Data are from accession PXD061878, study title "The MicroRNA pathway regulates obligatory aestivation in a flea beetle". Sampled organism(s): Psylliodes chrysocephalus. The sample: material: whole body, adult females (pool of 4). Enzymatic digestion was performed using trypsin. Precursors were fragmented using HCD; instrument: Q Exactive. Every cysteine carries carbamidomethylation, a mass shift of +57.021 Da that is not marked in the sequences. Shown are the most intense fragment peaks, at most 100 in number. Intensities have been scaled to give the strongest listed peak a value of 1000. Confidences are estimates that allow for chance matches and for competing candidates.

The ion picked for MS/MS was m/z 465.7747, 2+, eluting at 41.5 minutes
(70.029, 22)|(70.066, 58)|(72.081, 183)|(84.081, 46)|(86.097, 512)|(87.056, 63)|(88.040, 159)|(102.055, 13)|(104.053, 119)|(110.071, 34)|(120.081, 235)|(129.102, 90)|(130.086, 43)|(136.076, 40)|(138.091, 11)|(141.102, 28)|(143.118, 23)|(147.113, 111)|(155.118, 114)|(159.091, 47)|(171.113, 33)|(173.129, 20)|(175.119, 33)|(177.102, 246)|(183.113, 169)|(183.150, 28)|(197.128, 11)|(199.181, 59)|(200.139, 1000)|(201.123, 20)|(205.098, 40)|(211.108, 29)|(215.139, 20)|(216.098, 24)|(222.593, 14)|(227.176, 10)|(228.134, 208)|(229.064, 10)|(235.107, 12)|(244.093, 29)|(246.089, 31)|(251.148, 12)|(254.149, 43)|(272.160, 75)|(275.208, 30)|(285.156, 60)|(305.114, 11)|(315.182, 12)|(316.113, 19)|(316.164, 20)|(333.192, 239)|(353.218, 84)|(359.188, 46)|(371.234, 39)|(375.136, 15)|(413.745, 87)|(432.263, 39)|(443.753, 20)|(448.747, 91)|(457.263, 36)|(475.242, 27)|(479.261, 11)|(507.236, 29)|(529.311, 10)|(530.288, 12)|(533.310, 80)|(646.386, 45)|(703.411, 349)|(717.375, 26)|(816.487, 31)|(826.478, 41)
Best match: NLGITVWK (confidence 0.99)
Molecular formula: C44H71N11O11; Monoisotopic mass: 929.5335 Da; Precursor mass error: +1.5 ppm; Explained intensity: 65%; Measured neutral mass: 929.535 Da
Explained peaks: 147.113 is y1; 333.192 is y2; 432.263 is y3; 533.310 is y4; 646.386 is y5; 703.411 is y6; 816.487 is y7; 228.134 is b2; 285.156 is b3; 129.102 is y1-H2O; 130.086 is y1-NH3; 316.164 is y2-NH3; 315.182 is y5-NH3++; 211.108 is b2-NH3; 87.056 is a1; 200.139 is a2; 457.263 is precursor-NH3++; 143.118 is internal LG-CO; 171.113 is internal LG; 173.129 is internal TV-CO; 183.113 is internal TV-H2O; 197.128 is internal IT-H2O; 201.123 is internal TV; 215.139 is internal IT; 254.149 is internal GIT-H2O; 272.160 is internal GIT; 72.081 is immonium V; 84.081 is immonium K-NH3; 86.097 is immonium L/I; 159.091 is immonium W